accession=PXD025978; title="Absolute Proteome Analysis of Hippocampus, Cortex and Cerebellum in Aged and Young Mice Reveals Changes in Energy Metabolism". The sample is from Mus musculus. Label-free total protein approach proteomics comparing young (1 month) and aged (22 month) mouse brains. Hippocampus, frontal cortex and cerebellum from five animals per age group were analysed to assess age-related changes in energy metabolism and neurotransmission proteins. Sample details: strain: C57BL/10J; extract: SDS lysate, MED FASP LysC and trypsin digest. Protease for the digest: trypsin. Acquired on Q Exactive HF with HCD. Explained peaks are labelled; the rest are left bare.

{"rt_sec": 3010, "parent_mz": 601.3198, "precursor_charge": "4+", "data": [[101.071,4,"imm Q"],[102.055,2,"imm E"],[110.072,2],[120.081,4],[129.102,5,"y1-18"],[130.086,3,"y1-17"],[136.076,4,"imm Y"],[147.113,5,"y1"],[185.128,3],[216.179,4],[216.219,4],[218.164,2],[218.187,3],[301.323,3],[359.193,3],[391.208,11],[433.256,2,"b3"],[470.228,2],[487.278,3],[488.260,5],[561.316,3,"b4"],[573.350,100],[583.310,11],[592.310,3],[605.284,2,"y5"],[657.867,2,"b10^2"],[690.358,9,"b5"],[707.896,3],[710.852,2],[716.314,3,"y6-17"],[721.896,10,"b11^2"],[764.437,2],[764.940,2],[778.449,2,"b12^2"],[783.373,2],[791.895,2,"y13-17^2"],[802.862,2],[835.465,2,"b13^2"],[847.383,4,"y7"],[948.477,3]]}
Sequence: RLYQELQIRNQLNQEQNSK
Probability correct: 0.99
Elemental formula: C101H168N34O34 | Calculated monoisotopic mass: 2401.2462 Da | Mass error: +1.6 ppm | Share of listed intensity explained: 27% | Backbone bonds with an ion: 9 of 18 | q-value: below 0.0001 | Protein: Apoptosis-stimulating of p53 protein 1 (Ppp1r13b, Q62415) | Location: 270-288 | Species: Mus musculus | Observed mass: 2401.250 Da | Residues the ladder does not order: R1-Y3, L6-N10, E15-S18